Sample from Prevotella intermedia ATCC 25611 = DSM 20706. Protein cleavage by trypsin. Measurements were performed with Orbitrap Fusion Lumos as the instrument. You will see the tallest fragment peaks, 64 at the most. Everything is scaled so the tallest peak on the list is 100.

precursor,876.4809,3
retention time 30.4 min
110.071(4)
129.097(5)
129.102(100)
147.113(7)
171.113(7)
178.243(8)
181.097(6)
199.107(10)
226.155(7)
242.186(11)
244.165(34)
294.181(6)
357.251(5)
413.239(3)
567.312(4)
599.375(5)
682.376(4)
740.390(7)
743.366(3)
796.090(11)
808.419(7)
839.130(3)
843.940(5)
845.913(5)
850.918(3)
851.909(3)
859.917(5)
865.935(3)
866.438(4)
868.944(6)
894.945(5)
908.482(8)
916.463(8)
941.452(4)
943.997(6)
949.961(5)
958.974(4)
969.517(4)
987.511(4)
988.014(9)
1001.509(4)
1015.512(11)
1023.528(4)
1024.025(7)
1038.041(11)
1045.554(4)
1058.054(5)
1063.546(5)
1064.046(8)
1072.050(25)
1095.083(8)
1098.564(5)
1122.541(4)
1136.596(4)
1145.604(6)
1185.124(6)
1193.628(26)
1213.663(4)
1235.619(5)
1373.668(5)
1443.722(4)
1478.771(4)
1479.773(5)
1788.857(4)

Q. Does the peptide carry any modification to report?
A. No modification to report.

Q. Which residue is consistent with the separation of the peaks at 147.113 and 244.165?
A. A gap of 97.052 fits proline (P), residue mass 97.053.

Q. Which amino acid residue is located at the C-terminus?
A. Lysine, i.e. K.

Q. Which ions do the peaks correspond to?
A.
  147.113 y1 +K
  244.165 y2 +P
  357.251 y3 +L
  599.375 y5 +EL
  1478.771 y12
  808.419 y13^2+ +H
  843.940 y14^2+ +A
  943.997 y16^2+ +SL
  987.511 y17^2+ +S
  1038.041 y18^2+ +T
  1193.628 y21^2+ +PTI
  796.090 y21^3+
  242.186 b2 +IK
  129.102 y1-H2O
  226.155 y2-H2O
  1136.596 y20-NH3^2+
  1185.124 y21-NH3^2+
  868.944 b16-NH3^2+
  413.239 int(PTIT)
  110.071 imm. H
  1479.773 y12 isotope

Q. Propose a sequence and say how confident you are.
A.
1) IKPTITSSLAHHESNHFKELLPK (0.99)